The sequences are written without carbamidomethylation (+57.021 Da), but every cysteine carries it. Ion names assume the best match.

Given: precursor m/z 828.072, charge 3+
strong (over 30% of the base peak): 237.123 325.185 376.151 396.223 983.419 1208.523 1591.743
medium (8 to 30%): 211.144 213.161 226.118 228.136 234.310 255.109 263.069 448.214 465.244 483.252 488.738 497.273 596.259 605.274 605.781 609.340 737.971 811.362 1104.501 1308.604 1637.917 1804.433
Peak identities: 211.144 is int(PI), 226.118 is int(PQ), 237.123 is y2, 263.069 is b2, 325.185 is int(PQV), 376.151 is b3, 396.223 is int(PINA), 483.252 is int(PINAS), 596.259 is b11-NH3²⁺, 811.362 is b7, 983.419 is b9, 1208.523 is b11, 1591.743 is b15
Leading candidate: M[+15.9949]DIIQHGGDPQVGNLATPINASAF [0.90]
Mods: oxidation on M1
Calculated monoisotopic mass: 2481.1958 Da
Share of listed intensity explained: 65%
Bond coverage: 7 of 23
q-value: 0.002
Residues the ladder does not order: M1-D2, I4-G7, G8-D9, P10-Q11, V12-L15, A16-S22, A23-F24

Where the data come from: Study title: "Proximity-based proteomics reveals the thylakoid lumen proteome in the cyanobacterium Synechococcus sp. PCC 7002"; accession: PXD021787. Species listed for the study: Synechococcus sp. and Picosynechococcus sp. PCC 7002. Protease for the digest: trypsin. Acquisition instrument: Q Exactive HF-X. Where isotope peaks gave a fragment's charge, it was converted to its singly charged m/z.